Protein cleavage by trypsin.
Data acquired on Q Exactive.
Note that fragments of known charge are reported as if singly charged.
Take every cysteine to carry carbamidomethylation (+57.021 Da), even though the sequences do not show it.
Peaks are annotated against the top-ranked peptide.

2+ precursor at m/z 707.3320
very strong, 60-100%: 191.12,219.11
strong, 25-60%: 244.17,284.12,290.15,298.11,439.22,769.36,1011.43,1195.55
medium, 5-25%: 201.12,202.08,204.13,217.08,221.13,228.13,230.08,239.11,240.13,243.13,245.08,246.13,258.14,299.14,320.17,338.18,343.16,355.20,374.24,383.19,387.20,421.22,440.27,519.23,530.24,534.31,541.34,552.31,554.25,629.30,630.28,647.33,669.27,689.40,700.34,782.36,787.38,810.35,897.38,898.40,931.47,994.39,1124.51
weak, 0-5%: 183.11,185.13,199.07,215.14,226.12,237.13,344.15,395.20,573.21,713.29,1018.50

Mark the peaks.
b2 = 219.11 | a2 = 191.12 | b3 = 290.15 | y8 = 1011.43 | y10 = 1195.55 | y3 = 439.22 | y6 = 782.36 | y5 = 669.27 | y4 = 554.25 | y9 = 1124.51 | y7 = 897.38 | y2-H2O = 258.14 | int(LND) = 343.16 | int(ND) = 230.08 | int(LN) = 228.13 | y8-NH3 = 994.39 | int(ND-CO) = 202.08 | int(DLD) = 344.15 | int(AL) = 185.13

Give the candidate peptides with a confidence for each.
AFALNDLDDYEK
Probability: 99%

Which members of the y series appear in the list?
y3, y4, y5, y6, y7, y8, y9 and y10.

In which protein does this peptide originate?
Tubulin--tyrosine ligase-like protein 12 (TTLL12, Q14166), residues 499 to 510.